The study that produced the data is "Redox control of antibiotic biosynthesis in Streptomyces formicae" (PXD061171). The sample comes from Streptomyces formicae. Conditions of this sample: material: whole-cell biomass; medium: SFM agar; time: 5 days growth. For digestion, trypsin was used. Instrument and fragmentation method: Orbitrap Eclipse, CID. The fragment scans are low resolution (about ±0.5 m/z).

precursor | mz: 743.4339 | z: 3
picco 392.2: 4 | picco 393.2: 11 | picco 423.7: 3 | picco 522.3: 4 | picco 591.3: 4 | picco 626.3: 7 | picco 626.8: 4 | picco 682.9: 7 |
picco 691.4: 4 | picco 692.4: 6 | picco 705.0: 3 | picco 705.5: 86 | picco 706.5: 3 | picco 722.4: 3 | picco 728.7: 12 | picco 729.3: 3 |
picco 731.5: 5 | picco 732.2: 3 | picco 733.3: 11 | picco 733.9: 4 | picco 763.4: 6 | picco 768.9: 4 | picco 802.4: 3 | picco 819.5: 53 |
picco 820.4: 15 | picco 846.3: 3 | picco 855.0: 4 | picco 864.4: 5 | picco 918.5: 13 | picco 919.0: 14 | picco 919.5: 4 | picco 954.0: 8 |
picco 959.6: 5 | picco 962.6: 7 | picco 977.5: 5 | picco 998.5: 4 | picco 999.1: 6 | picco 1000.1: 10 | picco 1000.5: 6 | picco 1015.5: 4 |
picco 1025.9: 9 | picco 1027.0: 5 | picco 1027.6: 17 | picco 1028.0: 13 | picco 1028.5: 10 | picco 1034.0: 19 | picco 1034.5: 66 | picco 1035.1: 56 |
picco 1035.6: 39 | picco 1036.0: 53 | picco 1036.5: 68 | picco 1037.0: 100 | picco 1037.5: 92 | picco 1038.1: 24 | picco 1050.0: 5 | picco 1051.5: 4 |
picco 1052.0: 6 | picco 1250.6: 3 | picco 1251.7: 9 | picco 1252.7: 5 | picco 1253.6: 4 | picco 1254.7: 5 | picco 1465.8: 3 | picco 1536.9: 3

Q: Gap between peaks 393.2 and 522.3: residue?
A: Here the gap is 129.1, a match for glutamate (E) with its residue mass of 129.0.

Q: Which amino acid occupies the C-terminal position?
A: Arginine, i.e. R.

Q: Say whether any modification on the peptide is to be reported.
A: Yes. To report: a TMTpro tag on the N-terminus and a TMTpro tag on K8.

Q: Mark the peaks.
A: [(392.2, "b1"), (393.2, "y3"), (522.3, "y4"), (591.3, "b3"), (682.9, "y9++"), (692.4, "b4"), (705.5, "b8++"), (722.4, "y6"), (733.3, "y10++"), (763.4, "b5"), (768.9, "y11++"), (819.5, "y7 or y12++"), (855.0, "y13++"), (864.4, "b6"), (918.5, "b12++"), (959.6, "b7-H2O"), (977.5, "b7"), (1027.6, "b14++"), (1251.7, "y8"), (1252.7, "y8 iso1"), (1465.8, "y10"), (1536.9, "y11")]

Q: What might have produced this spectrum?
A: (tmtpro)-SQATATIK(tmtpro)PSLEAFR, firm

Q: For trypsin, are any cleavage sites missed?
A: None present.

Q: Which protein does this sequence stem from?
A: Threonine synthase (KY5_3672c, A0A291QA70), residues 411 to 425.

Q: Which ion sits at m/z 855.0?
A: m/z 855.0 is labelled y13++, which refers to the last 13 residues (ATATIKPSLEAFR), charge 2+.